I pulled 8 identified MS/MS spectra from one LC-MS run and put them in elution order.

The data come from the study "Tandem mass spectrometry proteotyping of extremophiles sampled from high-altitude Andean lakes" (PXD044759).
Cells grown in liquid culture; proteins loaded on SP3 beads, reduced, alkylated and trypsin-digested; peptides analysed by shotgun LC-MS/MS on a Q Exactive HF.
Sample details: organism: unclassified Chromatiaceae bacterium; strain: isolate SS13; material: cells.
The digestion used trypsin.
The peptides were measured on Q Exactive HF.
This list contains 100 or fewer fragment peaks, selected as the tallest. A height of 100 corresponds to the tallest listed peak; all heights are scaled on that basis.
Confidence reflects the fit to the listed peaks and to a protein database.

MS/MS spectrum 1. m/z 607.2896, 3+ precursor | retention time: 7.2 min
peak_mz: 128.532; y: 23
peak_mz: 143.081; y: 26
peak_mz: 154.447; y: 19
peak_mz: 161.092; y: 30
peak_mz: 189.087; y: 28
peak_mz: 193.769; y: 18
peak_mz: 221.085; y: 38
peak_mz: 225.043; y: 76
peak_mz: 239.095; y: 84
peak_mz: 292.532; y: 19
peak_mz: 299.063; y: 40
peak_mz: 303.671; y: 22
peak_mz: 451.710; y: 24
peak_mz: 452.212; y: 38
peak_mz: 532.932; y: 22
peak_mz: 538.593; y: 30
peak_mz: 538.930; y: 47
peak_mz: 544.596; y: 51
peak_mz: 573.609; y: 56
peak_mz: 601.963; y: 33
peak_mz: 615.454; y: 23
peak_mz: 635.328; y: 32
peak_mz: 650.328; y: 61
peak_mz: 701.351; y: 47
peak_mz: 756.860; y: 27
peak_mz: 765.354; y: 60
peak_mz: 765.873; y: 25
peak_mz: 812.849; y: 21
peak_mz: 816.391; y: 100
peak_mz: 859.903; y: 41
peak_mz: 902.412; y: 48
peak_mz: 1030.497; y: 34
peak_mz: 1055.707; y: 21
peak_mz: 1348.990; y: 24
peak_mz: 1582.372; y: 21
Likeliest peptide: TSTEDQKKHDDFVNR - very high
PTMs: none; Chemical formula: C75H118N24O29; Bond coverage: 8 of 14
Peak identities:
a2	161.092
b2	189.087
y7^2	451.710
y13^3	544.596
y14^3	573.609
y10-17^2	635.328
y5	650.328
y11^2	701.351
y12-18^2	756.860
y6	765.354
y12^2	765.873
y13^2	816.391
y14^2	859.903
y7	902.412
y8	1030.497

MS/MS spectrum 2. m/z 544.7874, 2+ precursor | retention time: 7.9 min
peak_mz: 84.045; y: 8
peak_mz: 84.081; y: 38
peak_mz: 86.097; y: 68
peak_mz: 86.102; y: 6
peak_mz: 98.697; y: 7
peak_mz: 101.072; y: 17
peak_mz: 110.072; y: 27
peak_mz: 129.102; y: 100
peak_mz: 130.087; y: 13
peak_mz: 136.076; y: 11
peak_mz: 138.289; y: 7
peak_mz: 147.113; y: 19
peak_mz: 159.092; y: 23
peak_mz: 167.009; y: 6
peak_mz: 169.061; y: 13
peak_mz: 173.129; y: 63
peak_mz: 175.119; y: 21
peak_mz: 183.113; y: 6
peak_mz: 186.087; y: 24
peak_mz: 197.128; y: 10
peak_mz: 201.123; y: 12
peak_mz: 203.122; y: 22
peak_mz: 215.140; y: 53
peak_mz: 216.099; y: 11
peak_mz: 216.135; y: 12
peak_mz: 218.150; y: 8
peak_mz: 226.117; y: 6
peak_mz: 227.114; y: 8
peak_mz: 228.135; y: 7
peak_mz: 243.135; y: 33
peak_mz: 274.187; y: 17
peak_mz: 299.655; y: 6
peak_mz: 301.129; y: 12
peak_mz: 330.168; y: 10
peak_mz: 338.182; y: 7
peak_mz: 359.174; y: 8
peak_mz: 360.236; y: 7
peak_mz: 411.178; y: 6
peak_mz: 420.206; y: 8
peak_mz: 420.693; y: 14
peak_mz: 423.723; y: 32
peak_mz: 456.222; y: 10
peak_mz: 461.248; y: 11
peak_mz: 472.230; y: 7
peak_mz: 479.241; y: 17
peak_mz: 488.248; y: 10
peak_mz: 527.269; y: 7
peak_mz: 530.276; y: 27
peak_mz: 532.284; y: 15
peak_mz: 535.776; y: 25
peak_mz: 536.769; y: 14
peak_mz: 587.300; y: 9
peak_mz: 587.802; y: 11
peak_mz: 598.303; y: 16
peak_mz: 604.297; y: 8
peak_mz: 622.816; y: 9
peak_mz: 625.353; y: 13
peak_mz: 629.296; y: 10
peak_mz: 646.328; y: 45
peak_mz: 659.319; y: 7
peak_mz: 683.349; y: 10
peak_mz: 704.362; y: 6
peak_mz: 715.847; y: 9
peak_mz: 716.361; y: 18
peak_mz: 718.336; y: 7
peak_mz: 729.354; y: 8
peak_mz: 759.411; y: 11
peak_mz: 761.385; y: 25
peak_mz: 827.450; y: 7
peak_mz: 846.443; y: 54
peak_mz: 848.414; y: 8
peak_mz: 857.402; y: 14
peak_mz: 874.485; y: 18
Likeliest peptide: LESLNGDRGK - high
PTMs: none; Chemical formula: C44H77N15O17; Bond coverage: 7 of 9
Peak identities:
imm. E-18	84.045
imm. K-17	84.081
imm. L/I	86.097
y1-18	129.102
y1-17	130.087
y1	147.113
a2	215.140
b2	243.135
b3	330.168
y3	360.236
y8^2	423.723
y9-18^2	479.241
y9^2	488.248
y5	532.284
y6-17	629.296
y6	646.328
y7	759.411
y8	846.443

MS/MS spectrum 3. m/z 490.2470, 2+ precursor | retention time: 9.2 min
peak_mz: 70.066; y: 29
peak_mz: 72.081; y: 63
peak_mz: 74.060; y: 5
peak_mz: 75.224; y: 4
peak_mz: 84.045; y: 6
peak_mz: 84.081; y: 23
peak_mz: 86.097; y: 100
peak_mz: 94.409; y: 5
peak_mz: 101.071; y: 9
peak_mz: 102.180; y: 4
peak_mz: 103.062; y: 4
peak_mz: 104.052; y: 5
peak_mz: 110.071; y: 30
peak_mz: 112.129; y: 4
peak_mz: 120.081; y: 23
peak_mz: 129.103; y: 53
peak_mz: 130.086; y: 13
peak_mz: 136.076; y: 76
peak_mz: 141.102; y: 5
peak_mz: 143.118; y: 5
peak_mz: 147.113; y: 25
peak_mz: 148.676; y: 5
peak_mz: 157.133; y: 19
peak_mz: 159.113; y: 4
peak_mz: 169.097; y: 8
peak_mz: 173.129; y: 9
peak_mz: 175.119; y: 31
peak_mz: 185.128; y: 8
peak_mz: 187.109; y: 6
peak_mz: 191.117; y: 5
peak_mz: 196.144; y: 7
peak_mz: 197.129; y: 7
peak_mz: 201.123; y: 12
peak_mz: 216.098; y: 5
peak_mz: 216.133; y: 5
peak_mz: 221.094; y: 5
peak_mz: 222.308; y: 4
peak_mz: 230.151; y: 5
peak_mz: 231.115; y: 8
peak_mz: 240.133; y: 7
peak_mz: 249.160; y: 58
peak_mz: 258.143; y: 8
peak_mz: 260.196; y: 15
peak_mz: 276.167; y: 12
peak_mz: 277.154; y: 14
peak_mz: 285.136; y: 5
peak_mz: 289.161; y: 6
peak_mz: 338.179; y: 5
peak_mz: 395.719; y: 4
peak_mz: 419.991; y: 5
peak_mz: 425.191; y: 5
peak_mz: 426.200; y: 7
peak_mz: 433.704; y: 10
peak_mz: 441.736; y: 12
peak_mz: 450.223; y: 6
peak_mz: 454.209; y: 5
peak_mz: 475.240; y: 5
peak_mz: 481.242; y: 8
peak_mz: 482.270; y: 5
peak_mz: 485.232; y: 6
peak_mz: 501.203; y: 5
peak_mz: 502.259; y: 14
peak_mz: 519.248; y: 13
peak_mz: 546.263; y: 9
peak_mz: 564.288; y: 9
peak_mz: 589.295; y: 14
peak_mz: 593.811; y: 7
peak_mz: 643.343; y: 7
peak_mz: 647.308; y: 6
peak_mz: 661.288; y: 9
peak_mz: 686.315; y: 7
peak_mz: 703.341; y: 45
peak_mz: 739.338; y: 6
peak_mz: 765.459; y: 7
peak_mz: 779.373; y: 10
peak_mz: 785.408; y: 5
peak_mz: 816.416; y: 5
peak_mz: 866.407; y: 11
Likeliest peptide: YLNSPETR - high
PTMs: none; Chemical formula: C42H66N12O15; Bond coverage: 6 of 7
Peak identities:
imm. P	70.066
imm. T	74.060
imm. E-18	84.045
imm. L/I	86.097
imm. Y	136.076
y1	175.119
a2	249.160
y2	276.167
b2	277.154
p-18^2	481.242
y4-17	485.232
y4	502.259
y5	589.295
b6-18	686.315
y6	703.341
y7	816.416

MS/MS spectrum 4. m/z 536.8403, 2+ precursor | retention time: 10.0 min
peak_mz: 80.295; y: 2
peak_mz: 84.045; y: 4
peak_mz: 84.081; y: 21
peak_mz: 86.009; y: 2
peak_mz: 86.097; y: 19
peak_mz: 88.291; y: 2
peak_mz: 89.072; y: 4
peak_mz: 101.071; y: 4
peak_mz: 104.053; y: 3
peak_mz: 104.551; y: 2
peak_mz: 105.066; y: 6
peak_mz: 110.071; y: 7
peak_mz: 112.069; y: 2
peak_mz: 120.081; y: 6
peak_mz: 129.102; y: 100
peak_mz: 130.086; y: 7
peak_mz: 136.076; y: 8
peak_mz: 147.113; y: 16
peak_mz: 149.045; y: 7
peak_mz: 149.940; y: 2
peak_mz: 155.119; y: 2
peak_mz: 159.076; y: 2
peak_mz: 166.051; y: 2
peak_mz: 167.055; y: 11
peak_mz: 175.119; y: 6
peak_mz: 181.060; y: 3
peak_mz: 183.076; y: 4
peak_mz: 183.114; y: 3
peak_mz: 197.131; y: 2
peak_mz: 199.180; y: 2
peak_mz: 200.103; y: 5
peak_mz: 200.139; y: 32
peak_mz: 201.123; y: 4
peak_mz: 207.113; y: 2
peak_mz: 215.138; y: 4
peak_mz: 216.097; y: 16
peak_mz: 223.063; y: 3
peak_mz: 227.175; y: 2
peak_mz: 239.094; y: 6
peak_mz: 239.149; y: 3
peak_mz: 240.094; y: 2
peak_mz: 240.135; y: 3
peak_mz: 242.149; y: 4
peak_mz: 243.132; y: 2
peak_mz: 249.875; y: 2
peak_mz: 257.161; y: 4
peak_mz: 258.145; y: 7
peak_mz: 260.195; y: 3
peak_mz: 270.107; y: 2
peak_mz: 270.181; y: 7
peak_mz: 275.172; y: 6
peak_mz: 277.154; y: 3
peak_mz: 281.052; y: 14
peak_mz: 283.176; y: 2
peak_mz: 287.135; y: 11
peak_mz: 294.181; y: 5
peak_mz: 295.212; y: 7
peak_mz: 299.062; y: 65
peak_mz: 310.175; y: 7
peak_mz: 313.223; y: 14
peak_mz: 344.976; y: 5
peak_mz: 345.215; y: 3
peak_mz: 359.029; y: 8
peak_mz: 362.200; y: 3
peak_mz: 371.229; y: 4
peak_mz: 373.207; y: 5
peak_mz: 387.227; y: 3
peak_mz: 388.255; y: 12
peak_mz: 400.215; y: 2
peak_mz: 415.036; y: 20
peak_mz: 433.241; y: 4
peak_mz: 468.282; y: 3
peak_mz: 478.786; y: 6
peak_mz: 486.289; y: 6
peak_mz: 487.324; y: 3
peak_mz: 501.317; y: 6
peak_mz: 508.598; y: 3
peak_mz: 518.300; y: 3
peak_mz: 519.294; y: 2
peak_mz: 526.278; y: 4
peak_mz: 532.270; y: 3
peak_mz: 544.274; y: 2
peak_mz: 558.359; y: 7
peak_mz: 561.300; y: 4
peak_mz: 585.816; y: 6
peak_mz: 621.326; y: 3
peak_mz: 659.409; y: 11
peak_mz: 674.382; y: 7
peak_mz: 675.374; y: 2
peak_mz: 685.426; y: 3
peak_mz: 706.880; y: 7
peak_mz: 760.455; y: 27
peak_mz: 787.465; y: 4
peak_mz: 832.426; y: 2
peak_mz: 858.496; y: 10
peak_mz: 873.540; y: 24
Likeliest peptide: AKITTAVLQK - very high
PTMs: none; Chemical formula: C48H89N13O14; Bond coverage: 9 of 9
Peak identities:
imm. Q-17	84.045
imm. K-17	84.081
imm. L/I	86.097
imm. Q	101.071
y1-18	129.102
y1-17	130.086
y1	147.113
b2-17	183.114
b2	200.139
y2-18	257.161
y2-17	258.145
y2	275.172
b3-18	295.212
b3	313.223
y3-17	371.229
int. TTAV	373.207
int. ITTA	387.227
y3	388.255
y4	487.324
y9^2	501.317
y5	558.359
y6	659.409
b7	685.426
y7	760.455
y8	873.540

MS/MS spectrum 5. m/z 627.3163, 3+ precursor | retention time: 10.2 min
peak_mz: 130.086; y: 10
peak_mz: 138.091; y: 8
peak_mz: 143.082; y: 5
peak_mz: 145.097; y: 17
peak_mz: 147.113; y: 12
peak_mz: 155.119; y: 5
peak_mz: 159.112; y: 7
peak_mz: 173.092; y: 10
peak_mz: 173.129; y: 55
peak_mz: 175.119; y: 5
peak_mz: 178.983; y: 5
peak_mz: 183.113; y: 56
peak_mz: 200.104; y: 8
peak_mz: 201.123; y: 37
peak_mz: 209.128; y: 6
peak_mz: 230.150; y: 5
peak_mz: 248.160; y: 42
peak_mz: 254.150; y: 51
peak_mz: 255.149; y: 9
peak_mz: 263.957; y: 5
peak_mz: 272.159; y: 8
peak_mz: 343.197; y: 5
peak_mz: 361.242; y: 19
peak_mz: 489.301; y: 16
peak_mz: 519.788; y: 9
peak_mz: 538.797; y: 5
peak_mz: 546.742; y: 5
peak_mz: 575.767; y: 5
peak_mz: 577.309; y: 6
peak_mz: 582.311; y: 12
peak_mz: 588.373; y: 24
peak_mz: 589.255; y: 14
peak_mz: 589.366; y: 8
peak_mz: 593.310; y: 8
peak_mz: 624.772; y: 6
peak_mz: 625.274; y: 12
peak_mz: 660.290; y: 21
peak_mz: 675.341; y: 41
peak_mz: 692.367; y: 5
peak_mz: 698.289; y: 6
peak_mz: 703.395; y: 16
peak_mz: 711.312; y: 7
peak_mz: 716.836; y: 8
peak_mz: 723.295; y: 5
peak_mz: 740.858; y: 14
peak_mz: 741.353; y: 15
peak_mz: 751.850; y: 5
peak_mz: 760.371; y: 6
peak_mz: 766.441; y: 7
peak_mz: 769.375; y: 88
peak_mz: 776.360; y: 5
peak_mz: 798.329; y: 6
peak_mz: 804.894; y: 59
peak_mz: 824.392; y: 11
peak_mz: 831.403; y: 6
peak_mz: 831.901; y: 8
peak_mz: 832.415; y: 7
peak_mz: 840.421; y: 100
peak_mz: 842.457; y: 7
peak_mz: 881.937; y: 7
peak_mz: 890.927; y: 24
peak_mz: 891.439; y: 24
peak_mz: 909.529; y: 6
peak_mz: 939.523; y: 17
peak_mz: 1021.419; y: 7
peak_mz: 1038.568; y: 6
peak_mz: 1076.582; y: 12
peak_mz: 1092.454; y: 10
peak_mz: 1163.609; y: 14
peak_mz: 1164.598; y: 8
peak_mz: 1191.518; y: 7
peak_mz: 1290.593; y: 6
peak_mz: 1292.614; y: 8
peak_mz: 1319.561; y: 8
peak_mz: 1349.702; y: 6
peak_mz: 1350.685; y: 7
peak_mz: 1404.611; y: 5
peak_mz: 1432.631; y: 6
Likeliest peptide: VTAAGMGESHVHDVQITK - very high
PTMs: none; Chemical formula: C79H130N24O27S; Bond coverage: 15 of 17
Peak identities:
y1-17	130.086
int. AA	143.082
int. TA-28	145.097
y1	147.113
int. TA	173.092
a2	173.129
b2-18	183.113
int. AAG	200.104
b2	201.123
y2-18	230.150
y2	248.160
b3-18	254.150
b3	272.159
b4	343.197
y3	361.242
y4	489.301
y9^2	538.797
y10^2	582.311
y5	588.373
y12^2	675.341
y6	703.395
y13^2	740.858
y13^2 iso1	741.353
b15-17^2	751.850
y14-18^2	760.371
y14^2	769.375
y15^2	804.894
y16-18^2	831.403
y16-17^2	831.901
y16^2	840.421
y17-18^2	881.937
y17^2	890.927
y8	939.523
y9	1076.582
y10	1163.609
y12	1349.702

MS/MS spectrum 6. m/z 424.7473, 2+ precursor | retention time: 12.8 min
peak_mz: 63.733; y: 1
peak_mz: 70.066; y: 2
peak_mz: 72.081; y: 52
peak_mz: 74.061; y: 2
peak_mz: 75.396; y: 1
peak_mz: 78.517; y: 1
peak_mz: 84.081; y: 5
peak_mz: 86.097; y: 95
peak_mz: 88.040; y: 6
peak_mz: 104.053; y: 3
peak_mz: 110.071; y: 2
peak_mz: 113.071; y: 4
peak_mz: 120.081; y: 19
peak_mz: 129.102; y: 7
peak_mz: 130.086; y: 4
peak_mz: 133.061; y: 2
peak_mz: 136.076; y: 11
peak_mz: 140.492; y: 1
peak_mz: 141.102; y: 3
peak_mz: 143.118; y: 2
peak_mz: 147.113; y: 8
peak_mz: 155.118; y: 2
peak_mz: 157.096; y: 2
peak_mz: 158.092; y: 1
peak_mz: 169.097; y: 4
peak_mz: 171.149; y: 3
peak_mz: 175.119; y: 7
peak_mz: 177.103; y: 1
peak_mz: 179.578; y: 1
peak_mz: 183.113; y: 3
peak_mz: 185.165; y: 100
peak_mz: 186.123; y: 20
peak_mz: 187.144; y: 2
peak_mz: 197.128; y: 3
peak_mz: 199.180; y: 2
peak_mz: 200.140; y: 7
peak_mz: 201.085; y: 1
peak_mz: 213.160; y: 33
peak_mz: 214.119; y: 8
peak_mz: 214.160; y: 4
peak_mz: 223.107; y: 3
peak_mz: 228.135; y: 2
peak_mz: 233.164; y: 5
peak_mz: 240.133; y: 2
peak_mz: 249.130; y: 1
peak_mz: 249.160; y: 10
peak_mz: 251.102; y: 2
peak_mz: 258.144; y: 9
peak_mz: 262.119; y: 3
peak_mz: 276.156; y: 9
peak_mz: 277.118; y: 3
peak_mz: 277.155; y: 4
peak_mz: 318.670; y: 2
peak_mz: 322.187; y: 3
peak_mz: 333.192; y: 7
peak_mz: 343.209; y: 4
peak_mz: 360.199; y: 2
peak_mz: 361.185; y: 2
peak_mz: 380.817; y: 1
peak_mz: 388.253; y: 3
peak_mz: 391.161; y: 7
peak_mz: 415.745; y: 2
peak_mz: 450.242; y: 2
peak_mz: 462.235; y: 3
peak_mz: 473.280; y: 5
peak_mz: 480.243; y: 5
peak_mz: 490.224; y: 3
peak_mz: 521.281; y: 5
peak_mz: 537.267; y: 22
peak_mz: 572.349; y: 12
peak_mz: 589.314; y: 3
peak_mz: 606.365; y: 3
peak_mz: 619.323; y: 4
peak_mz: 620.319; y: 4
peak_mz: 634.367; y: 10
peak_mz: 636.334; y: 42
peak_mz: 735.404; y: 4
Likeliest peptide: LVVGGFEK - high
PTMs: none; Chemical formula: C40H65N9O11; Bond coverage: 6 of 7
Peak identities:
imm. V	72.081
imm. K-17	84.081
imm. L/I	86.097
imm. F	120.081
y1-18	129.102
y1-17	130.086
y1	147.113
int. VG	157.096
a2	185.165
b2	213.160
int. VGG	214.119
y2-18	258.144
int. GGF	262.119
y2	276.156
int. FE	277.118
y6^2	318.670
int. VGGF	361.185
int. GGFE	391.161
p-18^2	415.745
y4-18	462.235
y4	480.243
y5	537.267
y6	636.334
y7	735.404

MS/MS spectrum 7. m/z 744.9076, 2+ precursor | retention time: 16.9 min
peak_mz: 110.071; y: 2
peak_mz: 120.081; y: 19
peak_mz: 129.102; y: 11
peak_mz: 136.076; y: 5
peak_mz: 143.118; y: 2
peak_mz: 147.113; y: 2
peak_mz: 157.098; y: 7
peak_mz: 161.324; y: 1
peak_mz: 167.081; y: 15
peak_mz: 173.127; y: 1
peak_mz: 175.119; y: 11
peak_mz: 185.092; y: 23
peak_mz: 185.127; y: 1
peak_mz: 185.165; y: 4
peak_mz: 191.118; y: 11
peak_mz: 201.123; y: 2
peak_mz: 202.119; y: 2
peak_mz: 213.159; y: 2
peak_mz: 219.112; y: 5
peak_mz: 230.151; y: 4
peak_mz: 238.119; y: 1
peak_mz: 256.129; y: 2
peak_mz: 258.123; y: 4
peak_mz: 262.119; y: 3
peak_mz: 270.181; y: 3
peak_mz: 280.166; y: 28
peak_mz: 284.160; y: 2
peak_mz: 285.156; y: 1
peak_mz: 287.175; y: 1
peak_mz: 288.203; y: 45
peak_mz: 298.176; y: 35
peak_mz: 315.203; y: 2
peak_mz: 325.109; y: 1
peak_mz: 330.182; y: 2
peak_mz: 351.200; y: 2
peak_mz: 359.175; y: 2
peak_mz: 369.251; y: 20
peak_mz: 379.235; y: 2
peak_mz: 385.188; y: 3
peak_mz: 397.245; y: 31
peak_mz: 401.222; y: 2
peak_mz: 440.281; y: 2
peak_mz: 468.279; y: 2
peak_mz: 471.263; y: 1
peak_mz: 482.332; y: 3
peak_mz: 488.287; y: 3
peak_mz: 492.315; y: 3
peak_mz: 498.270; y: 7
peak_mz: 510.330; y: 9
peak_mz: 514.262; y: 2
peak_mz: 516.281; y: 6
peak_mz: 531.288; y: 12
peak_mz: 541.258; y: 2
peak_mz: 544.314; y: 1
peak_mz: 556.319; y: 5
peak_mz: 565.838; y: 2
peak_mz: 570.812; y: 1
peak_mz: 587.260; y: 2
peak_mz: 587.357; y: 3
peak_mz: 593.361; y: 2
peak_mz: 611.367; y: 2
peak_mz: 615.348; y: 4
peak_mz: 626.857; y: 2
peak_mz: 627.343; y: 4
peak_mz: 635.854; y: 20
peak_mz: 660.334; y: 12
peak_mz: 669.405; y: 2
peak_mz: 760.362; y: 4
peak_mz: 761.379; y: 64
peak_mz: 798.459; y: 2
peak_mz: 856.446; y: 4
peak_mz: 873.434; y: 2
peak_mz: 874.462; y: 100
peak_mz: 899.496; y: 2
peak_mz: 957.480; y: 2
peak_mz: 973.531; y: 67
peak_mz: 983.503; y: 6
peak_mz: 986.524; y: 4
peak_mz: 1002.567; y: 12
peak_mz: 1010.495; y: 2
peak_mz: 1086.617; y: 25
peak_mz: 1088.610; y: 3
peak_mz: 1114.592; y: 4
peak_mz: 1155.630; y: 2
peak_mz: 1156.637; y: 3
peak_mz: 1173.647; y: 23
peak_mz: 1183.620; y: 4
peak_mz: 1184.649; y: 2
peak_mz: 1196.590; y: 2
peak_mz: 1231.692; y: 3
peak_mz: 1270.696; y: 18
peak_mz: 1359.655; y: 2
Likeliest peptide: FAPSLVITEQDIR - very high
PTMs: none; Chemical formula: C67H109N17O21; Bond coverage: 10 of 12
Peak identities:
imm. F	120.081
int. PS-28	157.098
int. PS-18	167.081
int. SL-28	173.127
y1	175.119
int. PS	185.092
int. LV-28	185.165
a2	191.118
int. SL	201.123
int. LV	213.159
b2	219.112
int. APS-18	238.119
int. APS	256.129
int. PSL-18	280.166
y2	288.203
int. PSL	298.176
b4-18	385.188
int. PSLV	397.245
a5	488.287
b5-18	498.270
int. PSLVI	510.330
y4-17	514.262
b5	516.281
y4	531.288
a6	587.357
b6	615.348
y11-17^2	627.343
y11^2	635.854
y5	660.334
y6	761.379
y7-18	856.446
y7	874.462
y8	973.531
y9	1086.617
y10-18	1155.630
y10	1173.647
y11	1270.696

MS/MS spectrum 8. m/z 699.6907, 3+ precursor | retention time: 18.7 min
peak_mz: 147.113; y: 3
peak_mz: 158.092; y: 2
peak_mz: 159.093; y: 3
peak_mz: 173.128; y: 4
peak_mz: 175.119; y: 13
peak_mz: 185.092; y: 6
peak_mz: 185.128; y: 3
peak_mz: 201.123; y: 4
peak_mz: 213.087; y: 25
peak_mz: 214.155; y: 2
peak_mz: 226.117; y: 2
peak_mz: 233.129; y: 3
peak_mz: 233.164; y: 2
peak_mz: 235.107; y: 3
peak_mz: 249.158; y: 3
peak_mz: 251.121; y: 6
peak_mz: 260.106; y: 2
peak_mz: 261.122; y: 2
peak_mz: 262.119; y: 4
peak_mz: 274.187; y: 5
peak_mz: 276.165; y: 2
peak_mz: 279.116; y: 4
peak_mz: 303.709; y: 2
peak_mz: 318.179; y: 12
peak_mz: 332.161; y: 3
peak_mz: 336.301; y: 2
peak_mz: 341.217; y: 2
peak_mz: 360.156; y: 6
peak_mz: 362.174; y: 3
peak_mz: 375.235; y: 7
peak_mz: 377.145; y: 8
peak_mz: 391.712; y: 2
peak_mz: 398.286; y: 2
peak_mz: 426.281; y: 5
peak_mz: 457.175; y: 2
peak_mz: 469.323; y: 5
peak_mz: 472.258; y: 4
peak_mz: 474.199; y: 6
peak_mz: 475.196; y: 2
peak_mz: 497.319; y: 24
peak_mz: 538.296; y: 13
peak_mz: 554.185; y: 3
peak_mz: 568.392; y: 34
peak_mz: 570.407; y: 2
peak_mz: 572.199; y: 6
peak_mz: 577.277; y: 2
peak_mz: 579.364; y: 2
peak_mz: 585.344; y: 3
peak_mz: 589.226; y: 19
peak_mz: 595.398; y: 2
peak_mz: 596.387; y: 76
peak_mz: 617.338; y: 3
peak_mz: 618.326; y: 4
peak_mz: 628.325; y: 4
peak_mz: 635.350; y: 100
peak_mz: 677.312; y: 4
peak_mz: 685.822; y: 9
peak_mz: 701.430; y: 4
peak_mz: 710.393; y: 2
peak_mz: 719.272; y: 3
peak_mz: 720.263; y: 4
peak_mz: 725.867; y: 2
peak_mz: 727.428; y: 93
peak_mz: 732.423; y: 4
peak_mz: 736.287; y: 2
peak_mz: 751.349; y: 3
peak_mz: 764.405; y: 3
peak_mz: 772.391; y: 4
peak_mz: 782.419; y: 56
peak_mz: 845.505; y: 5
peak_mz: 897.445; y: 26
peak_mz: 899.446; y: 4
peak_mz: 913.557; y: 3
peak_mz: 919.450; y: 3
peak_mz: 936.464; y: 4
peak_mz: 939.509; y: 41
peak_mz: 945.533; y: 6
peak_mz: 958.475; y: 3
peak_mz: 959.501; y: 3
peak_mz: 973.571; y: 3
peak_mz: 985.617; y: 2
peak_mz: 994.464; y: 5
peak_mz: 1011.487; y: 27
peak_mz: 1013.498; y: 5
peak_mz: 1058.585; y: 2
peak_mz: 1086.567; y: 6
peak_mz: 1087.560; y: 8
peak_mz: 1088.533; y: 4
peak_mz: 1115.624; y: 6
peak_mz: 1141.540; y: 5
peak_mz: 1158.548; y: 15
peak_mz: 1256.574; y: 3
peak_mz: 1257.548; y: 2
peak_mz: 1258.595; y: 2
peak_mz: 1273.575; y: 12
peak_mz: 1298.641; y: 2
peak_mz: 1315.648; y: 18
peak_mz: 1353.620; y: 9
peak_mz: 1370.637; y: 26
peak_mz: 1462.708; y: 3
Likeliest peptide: RGVLAVMPDFNDFPYTVR - very high
PTMs: none; Chemical formula: C96H145N25O26S; Bond coverage: 14 of 17
Peak identities:
y1-17	158.092
int. TV-28	173.128
y1	175.119
int. PD-28	185.092
int. LA	185.128
int. TV	201.123
int. PD	213.087
int. PY-28	233.129
int. PY	261.122
int. FN	262.119
y2	274.187
y5^2	318.179
int. GVLA	341.217
int. PDF	360.156
y3	375.235
int. DFN	377.145
y6^2	391.712
a4	398.286
b4	426.281
a5	469.323
int. PDFN	474.199
b5	497.319
y4	538.296
a6	568.392
b6-17	579.364
int. PDFND	589.226
b6	596.387
y5-18	617.338
y5-17	618.326
y5	635.350
y11-17^2	677.312
y11^2	685.822
b7	727.428
y6-18	764.405
y6	782.419
y7	897.445
b9	939.509
y8-17	994.464
y8	1011.487
a10	1058.585
b10	1086.567
y9-17	1141.540
y9	1158.548
y10	1273.575
b12	1315.648
y11-17	1353.620
y11	1370.637
b13	1462.708